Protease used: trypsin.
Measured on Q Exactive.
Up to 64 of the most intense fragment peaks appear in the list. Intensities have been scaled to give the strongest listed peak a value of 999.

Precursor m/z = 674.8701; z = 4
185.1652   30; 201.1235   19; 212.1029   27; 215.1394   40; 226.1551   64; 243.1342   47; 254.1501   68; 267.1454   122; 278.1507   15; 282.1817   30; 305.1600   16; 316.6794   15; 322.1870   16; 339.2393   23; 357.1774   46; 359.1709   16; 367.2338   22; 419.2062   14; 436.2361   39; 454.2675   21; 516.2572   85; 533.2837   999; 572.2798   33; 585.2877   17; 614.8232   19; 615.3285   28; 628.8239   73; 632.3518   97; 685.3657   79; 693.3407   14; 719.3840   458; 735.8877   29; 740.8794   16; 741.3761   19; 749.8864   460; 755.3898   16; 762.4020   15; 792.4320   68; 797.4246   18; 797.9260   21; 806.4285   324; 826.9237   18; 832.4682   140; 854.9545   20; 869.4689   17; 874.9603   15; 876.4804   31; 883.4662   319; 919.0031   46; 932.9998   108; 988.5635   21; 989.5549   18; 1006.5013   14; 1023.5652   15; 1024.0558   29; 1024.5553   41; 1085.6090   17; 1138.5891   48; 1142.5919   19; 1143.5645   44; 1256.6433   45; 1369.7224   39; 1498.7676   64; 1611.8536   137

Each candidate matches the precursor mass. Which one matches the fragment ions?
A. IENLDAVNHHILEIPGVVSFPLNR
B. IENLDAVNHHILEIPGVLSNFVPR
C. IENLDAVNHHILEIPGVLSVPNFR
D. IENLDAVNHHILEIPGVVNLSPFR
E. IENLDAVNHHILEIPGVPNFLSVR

Candidate C, IENLDAVNHHILEIPGVLSVPNFR. Matched b and y ions stand at 22 for A, 26 for B, 28 for C, 24 for D and 22 for E.

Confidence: near certain
Assigned peaks:
533.28 → y4
749.89 → b13^2
719.38 → y6
806.43 → b14^2
883.47 → b16^2
832.47 → y7
1611.85 → b14
267.15 → y4^2
933.00 → b17^2
632.35 → y5
516.26 → y4-17
685.37 → b12^2
628.82 → b11^2
254.15 → internal PGV
792.43 → b22^3
1498.77 → b13
243.13 → b2
357.18 → b3
1256.64 → b11
1143.56 → b10
1024.56 → b19-18^2 13C
215.14 → a2
1369.72 → b12
572.28 → b10^2
1024.06 → b19-18^2
615.33 → y5-17
212.10 → internal PN
367.23 → internal IPGV
797.93 → b14-18^2 13C
454.27 → internal PGVLS
988.56 → y9
854.95 → b15^2
741.38 → b13-17^2
201.12 → internal LS
797.42 → b14-18^2
989.55 → y9 13C
1085.61 → y10
585.29 → b5
359.17 → internal PNF
740.88 → b13-18^2
755.39 → b7
305.16 → y2-17
322.19 → y2
874.96 → b16-17^2
316.68 → y5^2
1006.50 → b9
419.21 → y3-17